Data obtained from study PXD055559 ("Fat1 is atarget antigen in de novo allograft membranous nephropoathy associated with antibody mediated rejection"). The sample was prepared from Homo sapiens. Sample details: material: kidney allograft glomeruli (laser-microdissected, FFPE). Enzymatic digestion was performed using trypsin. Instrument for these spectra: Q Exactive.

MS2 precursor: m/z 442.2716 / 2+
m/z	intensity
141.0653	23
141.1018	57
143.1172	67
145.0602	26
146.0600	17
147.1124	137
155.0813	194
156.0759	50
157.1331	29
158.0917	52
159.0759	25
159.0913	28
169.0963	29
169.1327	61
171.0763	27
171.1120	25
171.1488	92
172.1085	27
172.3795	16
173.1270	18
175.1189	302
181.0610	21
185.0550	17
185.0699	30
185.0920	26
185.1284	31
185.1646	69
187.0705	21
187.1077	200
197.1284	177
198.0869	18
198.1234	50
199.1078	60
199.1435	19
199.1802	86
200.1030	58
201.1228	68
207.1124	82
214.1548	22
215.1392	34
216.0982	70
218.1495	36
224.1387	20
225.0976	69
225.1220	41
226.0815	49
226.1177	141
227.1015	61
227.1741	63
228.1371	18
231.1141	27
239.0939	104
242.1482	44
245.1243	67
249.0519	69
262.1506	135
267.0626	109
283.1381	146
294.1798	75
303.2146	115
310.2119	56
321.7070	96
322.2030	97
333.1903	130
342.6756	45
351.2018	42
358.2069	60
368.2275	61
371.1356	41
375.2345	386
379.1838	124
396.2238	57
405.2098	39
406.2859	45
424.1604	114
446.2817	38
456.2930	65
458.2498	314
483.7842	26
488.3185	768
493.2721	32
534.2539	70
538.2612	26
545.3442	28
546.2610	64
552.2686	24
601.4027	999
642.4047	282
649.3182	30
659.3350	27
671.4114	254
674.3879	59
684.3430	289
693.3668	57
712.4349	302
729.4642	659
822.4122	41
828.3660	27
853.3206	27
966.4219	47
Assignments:
175.12  y1+
262.15  y2+
375.23  y3+
488.32  y4+
601.40  y5+
729.46  y6+
155.08  b2+
283.14  b3+
396.22  b4+
158.09  y1-NH3+
245.12  y2-NH3+
358.21  y3-NH3+
712.43  y6-NH3+
368.23  a4+
173.13  int(LS-CO)
198.12  int(PQ-CO)
199.18  int(LL-CO)
201.12  int(LS)
214.15  int(QL-CO)
226.12  int(PQ)
227.17  int(LL)
242.15  int(QL)
Sequence: GPQLLLSR [low]; alternatively GPLQLLSR [very low]
Precursor neutral mass: 882.529 Da